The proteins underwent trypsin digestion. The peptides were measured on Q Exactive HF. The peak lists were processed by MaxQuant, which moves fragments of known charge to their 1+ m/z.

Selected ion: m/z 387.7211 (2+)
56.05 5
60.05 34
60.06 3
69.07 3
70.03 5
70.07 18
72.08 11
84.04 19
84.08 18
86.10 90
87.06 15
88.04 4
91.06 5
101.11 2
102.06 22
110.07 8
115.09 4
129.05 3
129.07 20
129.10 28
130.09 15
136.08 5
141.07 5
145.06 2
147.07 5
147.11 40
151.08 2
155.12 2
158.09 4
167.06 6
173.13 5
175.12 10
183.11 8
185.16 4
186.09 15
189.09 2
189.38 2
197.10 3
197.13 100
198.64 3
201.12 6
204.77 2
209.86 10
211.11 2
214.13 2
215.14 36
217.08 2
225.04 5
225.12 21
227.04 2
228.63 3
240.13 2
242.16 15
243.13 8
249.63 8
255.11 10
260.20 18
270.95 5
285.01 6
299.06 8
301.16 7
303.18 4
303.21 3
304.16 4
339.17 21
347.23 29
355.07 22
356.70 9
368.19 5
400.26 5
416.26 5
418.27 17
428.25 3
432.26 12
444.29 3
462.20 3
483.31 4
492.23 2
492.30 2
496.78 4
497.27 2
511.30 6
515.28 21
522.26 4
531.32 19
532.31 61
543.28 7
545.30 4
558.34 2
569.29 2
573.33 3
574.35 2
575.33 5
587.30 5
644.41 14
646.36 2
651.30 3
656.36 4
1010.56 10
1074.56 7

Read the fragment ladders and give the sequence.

Taking the precursor at m/z 387.7211 with its charge of 2+, we get a neutral mass of 773.428 Da.

y series, C-terminal residue first, counted from water plus a proton (19.018):
y1 147.11: +128.09 = K
y2 260.20: +113.09 = L/I
y3 347.23: +87.03 = S
y4 418.27: +71.04 = A
y5 532.31: +114.04 = N
MH+ - last y ion: 242.12 = possibly E + L/I, or K + N (order not shown)

Reading, N- to C-terminus: [242.12]NASLK (unresolved stretches are given as masses). I and L are not distinguished.

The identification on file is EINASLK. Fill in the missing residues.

242.12: EI, 242.127 by calculation
Its calculated mass is 773.428 Da, and the precursor gives 773.428.

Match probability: 0.99
Identified fragments: {"147.11": "y1", "260.20": "y2", "347.23": "y3", "418.27": "y4", "532.31": "y5", "243.13": "b2", "129.10": "y1-H2O", "130.09": "y1-NH3", "400.26": "y4-H2O", "201.12": "y4-NH3++", "515.28": "y5-NH3", "225.12": "b2-H2O", "339.17": "b3-H2O", "102.06": "a1", "215.14": "a2", "60.05": "immonium S", "84.04": "immonium E-H2O", "84.08": "immonium K-NH3", "86.10": "immonium L/I", "87.06": "immonium N", "101.11": "immonium K"}